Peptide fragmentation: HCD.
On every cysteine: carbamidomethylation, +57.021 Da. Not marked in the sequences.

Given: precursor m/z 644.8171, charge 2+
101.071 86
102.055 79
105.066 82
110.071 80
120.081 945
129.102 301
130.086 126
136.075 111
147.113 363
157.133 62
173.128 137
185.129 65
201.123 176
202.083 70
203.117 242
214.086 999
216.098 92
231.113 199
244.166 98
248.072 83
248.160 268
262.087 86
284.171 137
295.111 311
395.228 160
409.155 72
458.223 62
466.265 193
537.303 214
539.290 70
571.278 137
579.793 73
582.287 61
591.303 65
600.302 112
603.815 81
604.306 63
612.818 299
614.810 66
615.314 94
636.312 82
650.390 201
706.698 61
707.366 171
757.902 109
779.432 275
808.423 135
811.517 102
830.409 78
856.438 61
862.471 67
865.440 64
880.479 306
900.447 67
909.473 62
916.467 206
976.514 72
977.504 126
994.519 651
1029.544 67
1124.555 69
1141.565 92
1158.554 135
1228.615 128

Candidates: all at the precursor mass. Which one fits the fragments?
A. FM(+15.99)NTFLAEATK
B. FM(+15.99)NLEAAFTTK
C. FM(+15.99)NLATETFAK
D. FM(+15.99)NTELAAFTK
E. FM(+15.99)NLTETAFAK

Answer D: FM(+15.99)NTELAAFTK. Matched fragment ions of the b and y series: 9 for A, 8 for B, 8 for C, 13 for D and 8 for E.

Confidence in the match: 0.99
Assignments: 102.06 (E immonium) | 120.08 (F immonium) | 129.10 (y(1)-H2O) | 130.09 (y(1)-NH3) | 147.11 (y(1)) | 157.13 (LA-CO internal) | 185.13 (LA internal) | 216.10 (NT internal) | 231.11 (b(2)-CH4SO) | 248.16 (y(2)) | 262.09 (M(+15.99)N internal) | 295.11 (b(2)) | 395.23 (y(3)) | 409.16 (b(3)) | 458.22 (NTEL internal) | 466.27 (y(4)) | 537.30 (y(5)) | 571.28 (y(10)²⁺) | 612.82 (parent-CH4SO²⁺) | 636.31 (parent-NH3²⁺) | 650.39 (y(6)) | 779.43 (y(7)) | 830.41 (b(8)-CH4SO) | 862.47 (y(8)-H2O) | 880.48 (y(8)) | 976.51 (y(9)-H2O) | 977.50 (y(9)-NH3) | 994.52 (y(9)) | 1141.57 (y(10))